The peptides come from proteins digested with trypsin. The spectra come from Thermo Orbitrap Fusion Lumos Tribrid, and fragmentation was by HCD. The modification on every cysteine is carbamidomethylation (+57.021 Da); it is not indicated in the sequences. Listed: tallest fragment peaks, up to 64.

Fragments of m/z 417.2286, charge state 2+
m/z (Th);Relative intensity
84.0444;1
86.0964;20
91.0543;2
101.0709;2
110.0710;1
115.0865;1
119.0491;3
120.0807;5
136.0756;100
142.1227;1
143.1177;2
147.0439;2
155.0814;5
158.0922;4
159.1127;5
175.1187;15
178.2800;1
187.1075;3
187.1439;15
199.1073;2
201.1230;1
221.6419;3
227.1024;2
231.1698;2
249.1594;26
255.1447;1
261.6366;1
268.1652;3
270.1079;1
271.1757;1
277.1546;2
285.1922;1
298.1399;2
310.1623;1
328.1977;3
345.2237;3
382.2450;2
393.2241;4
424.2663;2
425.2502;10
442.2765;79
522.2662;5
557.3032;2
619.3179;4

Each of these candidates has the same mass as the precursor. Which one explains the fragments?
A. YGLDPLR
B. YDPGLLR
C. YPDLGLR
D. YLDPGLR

The peptide is YLDPGLR (D).

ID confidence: high, 90%
Matched peaks: y1 +R (175.1187); y3 +GL (345.2237); y4 +P (442.2765); y4++ (221.6419); y5 +D (557.3032); b2 +YL (277.1546); y1-NH3 (158.0922); y2-NH3 (271.1757); y3-NH3 (328.1977); y4-H2O (424.2663); y4-NH3 (425.2502); a2 (249.1594); int. PG (155.0814); int. PGL (268.1652); int. DPG (270.1079); imm L/I (86.0964); imm Y (136.0756)